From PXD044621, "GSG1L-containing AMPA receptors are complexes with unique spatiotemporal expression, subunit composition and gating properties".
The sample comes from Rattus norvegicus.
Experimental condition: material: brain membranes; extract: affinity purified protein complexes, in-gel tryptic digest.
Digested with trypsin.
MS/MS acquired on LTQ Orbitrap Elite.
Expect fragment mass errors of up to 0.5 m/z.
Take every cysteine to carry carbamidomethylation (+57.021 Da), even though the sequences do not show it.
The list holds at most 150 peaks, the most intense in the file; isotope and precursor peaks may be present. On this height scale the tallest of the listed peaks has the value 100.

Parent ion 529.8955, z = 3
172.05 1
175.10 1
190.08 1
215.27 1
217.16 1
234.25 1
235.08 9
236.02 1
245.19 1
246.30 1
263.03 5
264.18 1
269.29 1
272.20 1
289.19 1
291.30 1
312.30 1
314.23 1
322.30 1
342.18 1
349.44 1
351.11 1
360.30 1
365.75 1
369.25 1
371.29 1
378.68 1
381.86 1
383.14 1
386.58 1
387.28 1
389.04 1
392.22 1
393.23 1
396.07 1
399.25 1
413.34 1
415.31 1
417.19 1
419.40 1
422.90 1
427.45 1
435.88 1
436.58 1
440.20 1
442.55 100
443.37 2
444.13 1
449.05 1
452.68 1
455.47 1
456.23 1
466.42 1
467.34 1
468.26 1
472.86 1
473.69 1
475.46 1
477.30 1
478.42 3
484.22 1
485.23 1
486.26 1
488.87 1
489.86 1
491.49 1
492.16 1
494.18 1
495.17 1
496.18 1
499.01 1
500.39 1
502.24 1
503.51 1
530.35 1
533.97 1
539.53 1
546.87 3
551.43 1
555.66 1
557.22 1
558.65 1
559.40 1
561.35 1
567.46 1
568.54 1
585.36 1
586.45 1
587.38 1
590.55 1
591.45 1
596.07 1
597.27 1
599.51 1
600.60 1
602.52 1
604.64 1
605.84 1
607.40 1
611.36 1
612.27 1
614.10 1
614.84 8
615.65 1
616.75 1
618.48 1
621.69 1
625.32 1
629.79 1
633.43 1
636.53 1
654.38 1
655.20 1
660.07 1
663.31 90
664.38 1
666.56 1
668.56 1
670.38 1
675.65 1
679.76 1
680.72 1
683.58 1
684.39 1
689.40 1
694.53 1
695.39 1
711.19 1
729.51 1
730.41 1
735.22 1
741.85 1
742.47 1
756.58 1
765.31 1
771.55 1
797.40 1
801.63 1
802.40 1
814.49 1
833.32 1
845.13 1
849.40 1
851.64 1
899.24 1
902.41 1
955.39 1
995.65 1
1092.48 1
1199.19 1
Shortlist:
1) DFPGSEPCHPTESK: probable, 90%
Elemental formula: C67H98N18O25S | Calculated monoisotopic mass: 1586.6671 Da | Error: -1.5 ppm | Matched intensity: 82% | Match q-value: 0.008 | Taxon: Rattus norvegicus | Observed mass: 1586.665 Da
Annotated peaks: a2 = 235.08 | b2 = 263.03 | y12 3+ = 442.55 | y8 2+ = 478.42 | y11 2+ = 614.84 | y12 2+ = 663.31